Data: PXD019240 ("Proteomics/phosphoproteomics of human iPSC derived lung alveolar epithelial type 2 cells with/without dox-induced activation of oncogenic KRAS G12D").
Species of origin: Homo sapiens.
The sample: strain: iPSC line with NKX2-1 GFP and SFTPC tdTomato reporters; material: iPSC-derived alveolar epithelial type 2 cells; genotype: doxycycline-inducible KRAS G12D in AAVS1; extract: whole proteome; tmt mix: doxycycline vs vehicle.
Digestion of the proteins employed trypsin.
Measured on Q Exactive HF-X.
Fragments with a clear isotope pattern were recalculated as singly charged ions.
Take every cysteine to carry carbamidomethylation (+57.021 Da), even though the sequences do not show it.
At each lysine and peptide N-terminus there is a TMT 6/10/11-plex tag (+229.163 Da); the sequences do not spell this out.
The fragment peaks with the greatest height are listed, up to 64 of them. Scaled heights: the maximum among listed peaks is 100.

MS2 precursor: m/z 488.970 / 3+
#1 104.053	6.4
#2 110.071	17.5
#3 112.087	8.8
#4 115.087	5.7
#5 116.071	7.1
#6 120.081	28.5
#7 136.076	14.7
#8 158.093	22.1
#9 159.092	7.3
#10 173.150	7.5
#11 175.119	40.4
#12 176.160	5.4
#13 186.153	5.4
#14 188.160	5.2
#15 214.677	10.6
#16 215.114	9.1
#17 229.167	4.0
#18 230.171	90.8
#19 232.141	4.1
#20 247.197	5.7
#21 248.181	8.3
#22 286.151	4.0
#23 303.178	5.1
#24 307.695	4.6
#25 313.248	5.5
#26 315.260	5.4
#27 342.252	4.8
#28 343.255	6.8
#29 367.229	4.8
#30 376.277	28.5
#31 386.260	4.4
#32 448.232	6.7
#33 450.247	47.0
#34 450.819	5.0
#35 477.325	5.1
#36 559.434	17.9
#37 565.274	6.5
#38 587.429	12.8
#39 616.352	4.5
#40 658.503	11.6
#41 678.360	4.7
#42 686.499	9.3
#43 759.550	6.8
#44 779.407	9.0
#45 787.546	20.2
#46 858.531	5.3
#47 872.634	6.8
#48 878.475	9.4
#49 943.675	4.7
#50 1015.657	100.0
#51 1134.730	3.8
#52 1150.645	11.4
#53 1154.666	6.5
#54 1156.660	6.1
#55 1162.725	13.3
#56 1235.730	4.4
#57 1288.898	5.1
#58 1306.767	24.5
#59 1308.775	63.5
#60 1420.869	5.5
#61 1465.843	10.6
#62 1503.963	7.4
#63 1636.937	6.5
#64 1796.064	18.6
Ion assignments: 175.119 -> y(1); 232.141 -> y(2); 303.178 -> y(3); 450.247 -> y(4); 565.274 -> y(5); 678.360 -> y(6); 779.407 -> y(7); 878.475 -> y(8); 587.429 -> b(1); 686.499 -> b(2); 787.546 -> b(3); 450.819 -> b(4)²⁺; 1015.657 -> b(5); 1162.725 -> b(6); 158.093 -> y(1)-NH3; 215.114 -> y(2)-NH3; 286.151 -> y(3)-NH3; 559.434 -> a(1); 658.503 -> a(2); 759.550 -> a(3); 1134.730 -> a(6); 112.087 -> immonium R-NH3; 120.081 -> immonium F; 230.171 -> whole tag
Possible identities: {"KVTIDFAGR": 0.99}
Share of listed intensity explained: 56%
Bond coverage: 8 of 8
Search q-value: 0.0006
From protein: Activating signal cointegrator 1 (TRIP4, Q15650)
Protein's organism: Homo sapiens
Measured neutral mass: 1463.888 Da
Residues the ladder does not order: none